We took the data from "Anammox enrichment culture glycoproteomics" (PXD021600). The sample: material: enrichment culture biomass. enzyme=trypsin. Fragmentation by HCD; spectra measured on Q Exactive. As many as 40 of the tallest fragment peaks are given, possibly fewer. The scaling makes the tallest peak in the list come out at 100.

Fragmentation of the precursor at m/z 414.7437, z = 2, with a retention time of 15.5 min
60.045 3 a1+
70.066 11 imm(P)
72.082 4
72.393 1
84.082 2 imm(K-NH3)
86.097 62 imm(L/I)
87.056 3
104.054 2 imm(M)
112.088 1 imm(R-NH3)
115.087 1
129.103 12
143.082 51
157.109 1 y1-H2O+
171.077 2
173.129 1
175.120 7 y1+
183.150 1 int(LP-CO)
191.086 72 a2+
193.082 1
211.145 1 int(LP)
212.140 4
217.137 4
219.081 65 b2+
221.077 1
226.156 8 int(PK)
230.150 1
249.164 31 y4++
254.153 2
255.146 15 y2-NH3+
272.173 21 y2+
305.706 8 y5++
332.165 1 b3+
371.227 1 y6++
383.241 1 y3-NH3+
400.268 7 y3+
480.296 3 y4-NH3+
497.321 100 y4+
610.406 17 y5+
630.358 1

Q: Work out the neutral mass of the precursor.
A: Neutral mass: 827.473 Da; formula: (m/z − 1.00728) × 2.

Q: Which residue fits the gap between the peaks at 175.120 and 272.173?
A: The observed gap, 97.053, agrees with the residue mass of proline (P), 97.053.

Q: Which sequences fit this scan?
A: SMLPKPR
Confidence in the match: very high

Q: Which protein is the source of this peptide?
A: C-type diheme-containing protein (KsCSTR_49500, Q1PVE1, Kuenenia stuttgartiensis), residues 70 to 76; number of other genes with the same peptide: 1.

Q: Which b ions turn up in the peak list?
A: b2 and b3.

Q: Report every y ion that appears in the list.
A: y1, y2, y3, y4, y5 and y6.

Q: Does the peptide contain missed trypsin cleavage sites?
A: No missed sites.